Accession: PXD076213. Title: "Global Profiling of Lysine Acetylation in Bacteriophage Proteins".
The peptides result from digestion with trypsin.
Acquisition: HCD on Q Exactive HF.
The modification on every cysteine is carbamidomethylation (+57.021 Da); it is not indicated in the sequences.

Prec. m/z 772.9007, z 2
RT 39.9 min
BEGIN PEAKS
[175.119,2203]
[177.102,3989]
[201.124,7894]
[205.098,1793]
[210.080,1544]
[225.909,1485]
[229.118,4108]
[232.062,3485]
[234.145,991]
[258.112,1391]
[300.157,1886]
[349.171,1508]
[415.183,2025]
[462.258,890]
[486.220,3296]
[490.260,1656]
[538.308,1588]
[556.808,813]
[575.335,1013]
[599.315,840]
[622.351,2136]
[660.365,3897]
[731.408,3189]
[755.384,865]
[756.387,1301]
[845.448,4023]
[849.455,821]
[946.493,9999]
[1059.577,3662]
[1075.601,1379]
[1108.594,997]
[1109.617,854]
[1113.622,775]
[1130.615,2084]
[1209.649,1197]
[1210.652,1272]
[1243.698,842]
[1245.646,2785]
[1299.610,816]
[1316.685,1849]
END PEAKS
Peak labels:
ion	m/z
y1	175.119
a2	201.124
b2	229.118
b3	300.157
b4	415.183
b5	486.220
y4	490.260
y11-H2O^2+	556.808
y6	660.365
y7	731.408
y8	845.448
y9	946.493
y10	1059.577
y11	1130.615
y12	1245.646
y13	1316.685
Call: DIADALTNAGLTVDR (secure, 99%)
Mods: none; Calculated monoisotopic mass: 1543.7842 Da; Precursor mass error: +1.7 ppm; Matched intensity: 62%; Bonds covered: 10 of 14; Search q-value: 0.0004; Observed mass: 1543.787 Da